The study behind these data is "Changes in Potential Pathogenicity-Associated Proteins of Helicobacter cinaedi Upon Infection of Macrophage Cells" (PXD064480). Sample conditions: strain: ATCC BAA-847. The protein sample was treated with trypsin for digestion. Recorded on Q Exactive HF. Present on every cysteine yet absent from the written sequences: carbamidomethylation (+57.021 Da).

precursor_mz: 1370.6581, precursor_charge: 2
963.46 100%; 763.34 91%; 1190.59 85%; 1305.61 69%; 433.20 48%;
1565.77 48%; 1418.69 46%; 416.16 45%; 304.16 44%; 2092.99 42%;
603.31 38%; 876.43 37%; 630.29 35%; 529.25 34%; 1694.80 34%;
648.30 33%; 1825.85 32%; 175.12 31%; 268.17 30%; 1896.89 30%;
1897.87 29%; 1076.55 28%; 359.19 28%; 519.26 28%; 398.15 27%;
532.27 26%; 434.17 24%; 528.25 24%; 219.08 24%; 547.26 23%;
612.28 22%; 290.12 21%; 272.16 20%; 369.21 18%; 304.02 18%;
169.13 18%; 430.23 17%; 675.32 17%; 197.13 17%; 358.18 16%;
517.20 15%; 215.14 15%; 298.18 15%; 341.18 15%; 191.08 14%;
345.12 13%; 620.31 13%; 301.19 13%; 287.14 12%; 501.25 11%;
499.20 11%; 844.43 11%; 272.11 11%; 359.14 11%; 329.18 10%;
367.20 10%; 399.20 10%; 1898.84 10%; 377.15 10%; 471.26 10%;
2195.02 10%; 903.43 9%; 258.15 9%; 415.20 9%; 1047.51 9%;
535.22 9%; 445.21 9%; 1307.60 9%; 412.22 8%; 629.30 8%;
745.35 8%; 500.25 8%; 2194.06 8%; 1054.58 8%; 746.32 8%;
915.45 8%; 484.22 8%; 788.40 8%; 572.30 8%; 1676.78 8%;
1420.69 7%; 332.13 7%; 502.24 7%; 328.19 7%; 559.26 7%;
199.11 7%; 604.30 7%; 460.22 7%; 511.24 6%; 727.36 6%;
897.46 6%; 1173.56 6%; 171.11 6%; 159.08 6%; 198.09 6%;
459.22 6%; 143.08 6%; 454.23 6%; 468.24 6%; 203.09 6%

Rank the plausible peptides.
SMASGITPVAMEFLDNLSICAVEER
Match confidence: secure

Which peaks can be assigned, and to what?
internal AS 159.08
internal PV-CO 169.13
internal GI 171.11
y_1 175.12
a_2 191.08
internal PV 197.13
internal TP 199.11
internal MA 203.09
internal IT 215.14
b_2 219.08
internal SGI 258.15
internal PVA 268.17
b_3-H2O 272.11
internal GIT 272.16
b_3 290.12
internal TPV 298.18
y_2 304.16
internal ASGI 329.18
internal AME 332.13
b_4-H2O 359.14
internal SGIT 359.19
internal GITP 369.21
b_4 377.15
internal PVAM 399.20
y_3-H2O 415.20
b_5-H2O 416.16
y_3 433.20
b_5 434.17
a_6 519.26
internal PVAME 528.25
b_6-H2O 529.25
y_4 532.27
b_6 547.26
y_5 603.31
a_7 620.31
b_7-H2O 630.29
b_7 648.30
internal PVAMEF 675.32
b_8 745.35
y_6-NH3 746.32
y_6 763.34
b_9 844.43
y_7 876.43
b_10-H2O 897.46
b_10 915.45
y_8 963.46
y_9 1076.55
y_10-NH3 1173.56
y_10 1190.59
y_11 1305.61
y_12 1418.69
y_13 1565.77
y_14-H2O 1676.78
y_14 1694.80
y_15 1825.85
y_16 1896.89
y_18 2092.99
y_19 2194.06